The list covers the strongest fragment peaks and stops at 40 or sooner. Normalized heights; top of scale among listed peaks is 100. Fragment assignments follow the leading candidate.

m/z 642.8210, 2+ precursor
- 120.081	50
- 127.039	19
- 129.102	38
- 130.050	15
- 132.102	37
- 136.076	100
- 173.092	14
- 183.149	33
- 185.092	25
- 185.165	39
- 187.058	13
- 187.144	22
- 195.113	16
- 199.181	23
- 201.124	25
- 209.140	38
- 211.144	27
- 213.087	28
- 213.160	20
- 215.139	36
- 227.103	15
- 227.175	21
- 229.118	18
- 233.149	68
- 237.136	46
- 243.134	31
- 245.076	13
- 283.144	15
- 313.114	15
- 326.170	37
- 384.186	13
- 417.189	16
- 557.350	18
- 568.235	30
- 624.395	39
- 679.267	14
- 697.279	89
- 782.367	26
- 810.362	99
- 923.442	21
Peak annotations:
mz,ion
810.36,b7
697.28,b6
233.15,y2
237.14,b2
209.14,a2
132.10,y1
215.14,y2-H2O
568.24,b5
782.37,a7
923.44,b8
679.27,b6-H2O
Candidates, best first: {"HVDTDELLETL": "near certain, 99%"}
Calculated mass: 1283.6245 Da
Explained intensity: 40%
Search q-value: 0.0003
Observed mass: 1283.627 Da

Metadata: Recorded for this sample: organism: Alternaria alternata; material: resting conidia. Proteins were proteolysed with trypsin. Instrument | Q Exactive.